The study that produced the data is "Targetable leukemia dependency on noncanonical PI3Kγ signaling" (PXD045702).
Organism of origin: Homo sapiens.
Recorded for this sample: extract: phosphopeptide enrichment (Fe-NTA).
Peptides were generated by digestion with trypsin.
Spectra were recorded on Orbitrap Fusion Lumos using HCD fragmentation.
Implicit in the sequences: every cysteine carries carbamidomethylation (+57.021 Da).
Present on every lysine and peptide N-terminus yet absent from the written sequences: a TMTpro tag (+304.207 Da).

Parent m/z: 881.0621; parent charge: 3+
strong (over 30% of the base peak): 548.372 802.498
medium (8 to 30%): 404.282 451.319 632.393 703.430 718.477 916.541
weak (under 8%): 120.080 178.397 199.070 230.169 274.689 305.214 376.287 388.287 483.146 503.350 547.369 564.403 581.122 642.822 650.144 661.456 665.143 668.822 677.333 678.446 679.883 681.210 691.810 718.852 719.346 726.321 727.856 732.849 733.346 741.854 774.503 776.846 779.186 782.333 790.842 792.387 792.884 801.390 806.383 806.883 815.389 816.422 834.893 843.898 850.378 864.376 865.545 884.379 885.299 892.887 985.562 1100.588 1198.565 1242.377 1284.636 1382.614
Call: VVEAVNS[Phospho]DS[Phospho]DS[Phospho]EFGIPK (98%)
PTMs: phosphorylation on S7, phosphorylation on S9 and phosphorylation on S11
Elemental formula: C93[13C]14H174N21[15N]4O45P3
Error: -0.6 ppm
Backbone bonds with an ion: 12 of 16
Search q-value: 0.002
Protein match: DNA topoisomerase 2-beta (TOP2B, Q02880)
Protein positions: 1516-1532
Protein's organism: Homo sapiens
Precursor neutral mass: 2640.164 Da
Matched peaks: 120.08: F immonium | 274.69: y2(2+) | 305.21: tag ion | 376.29: a1 | 404.28: b1 | 451.32: y1 | 503.35: b2 | 548.37: y2 | 632.39: b3 | 661.46: y3 | 703.43: b4 | 718.48: y4 | 774.50: a5 | 802.50: b5 | 865.55: y5 | 916.54: b6 | 985.56: b7-H3PO4 | 1100.59: b8-H3PO4 | 1198.57: b8 | 1382.61: b10-H3PO4